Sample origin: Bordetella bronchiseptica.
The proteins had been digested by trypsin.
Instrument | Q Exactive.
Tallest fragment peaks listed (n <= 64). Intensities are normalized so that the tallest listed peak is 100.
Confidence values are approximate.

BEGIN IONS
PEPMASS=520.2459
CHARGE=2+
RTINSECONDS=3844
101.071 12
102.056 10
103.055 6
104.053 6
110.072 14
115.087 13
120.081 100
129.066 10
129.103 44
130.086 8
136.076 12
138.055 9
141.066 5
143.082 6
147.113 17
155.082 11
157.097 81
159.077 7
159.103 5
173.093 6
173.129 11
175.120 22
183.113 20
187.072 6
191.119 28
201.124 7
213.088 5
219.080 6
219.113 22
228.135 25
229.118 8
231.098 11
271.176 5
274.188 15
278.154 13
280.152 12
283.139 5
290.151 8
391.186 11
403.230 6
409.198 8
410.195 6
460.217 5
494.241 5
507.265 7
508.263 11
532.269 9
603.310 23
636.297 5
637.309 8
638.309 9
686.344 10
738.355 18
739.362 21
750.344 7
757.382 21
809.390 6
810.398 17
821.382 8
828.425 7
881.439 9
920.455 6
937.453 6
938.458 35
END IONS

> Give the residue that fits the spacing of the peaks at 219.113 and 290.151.
They sit 71.038 apart, and that matches alanine (A) (residue mass 71.037).

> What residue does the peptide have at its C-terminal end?
Arginine (R)

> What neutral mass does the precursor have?
Take the m/z, subtract 1.00728, multiply what remains by 2, and you get 1038.477 Da.

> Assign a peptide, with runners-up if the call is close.
FAAM(+15.99)AEEVR
Estimated confidence: 0.99
Other candidates: none

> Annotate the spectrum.
120.081 Imm-F, 191.119 a2, 603.310 y5, 175.120 y1, 219.113 b2, 757.382 y7-CH4SO, 274.188 y2, 102.056 Imm-E, 686.344 y6-CH4SO, 532.269 y4, 821.382 y7, 290.151 b3, 828.425 y8-CH4SO, 750.344 y6, 403.230 y3, 104.053 Imm-M